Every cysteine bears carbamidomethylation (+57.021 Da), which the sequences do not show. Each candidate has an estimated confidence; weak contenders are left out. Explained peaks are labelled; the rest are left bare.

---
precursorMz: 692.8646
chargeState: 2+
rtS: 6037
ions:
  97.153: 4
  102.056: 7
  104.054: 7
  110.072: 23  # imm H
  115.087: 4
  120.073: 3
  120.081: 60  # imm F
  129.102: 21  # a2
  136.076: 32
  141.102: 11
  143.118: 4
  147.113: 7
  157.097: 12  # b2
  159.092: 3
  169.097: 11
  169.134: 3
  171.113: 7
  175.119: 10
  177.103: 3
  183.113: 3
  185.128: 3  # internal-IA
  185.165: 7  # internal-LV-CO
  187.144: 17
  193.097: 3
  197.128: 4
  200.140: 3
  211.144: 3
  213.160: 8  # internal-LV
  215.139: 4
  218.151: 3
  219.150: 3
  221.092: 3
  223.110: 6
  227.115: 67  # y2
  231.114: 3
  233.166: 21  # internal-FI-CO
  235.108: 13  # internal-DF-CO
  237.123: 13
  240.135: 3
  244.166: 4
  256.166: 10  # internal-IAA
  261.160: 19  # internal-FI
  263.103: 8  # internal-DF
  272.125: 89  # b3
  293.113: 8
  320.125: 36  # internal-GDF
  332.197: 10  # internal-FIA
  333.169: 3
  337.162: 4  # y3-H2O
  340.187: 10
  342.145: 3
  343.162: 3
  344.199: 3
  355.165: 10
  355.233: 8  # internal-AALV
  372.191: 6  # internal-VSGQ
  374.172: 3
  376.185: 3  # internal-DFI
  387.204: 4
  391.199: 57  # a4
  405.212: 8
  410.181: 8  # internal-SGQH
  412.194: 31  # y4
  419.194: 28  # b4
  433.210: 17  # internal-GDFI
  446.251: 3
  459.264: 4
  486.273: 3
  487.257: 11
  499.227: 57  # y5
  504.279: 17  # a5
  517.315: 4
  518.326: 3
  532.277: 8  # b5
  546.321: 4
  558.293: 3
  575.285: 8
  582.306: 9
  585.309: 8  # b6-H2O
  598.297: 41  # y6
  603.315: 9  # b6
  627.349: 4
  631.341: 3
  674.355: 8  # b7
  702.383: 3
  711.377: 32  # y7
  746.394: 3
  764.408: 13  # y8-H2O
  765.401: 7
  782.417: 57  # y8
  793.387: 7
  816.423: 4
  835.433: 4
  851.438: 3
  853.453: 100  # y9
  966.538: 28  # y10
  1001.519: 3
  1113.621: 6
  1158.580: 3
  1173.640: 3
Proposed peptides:
1) VGDFIAALVSGQHA 0.99
Modified residues: none
Chemical formula: C62H97N17O19
Precursor error: -0.0 ppm
Intensity explained: 73%
Backbone bonds with an ion: 10 of 13
From protein: SRPBCC family protein (Pden_1810, A1B313)
Residues: 140-153

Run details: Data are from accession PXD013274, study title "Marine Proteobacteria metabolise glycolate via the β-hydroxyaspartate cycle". Source organism: Paracoccus denitrificans PD1222. Experimental condition: strain: PD1222; material: cells; time: mid-exponential phase; extract: SDS lysate, tryptic peptides (SP3). Proteins were subjected to digestion with trypsin. Measured on Q Exactive.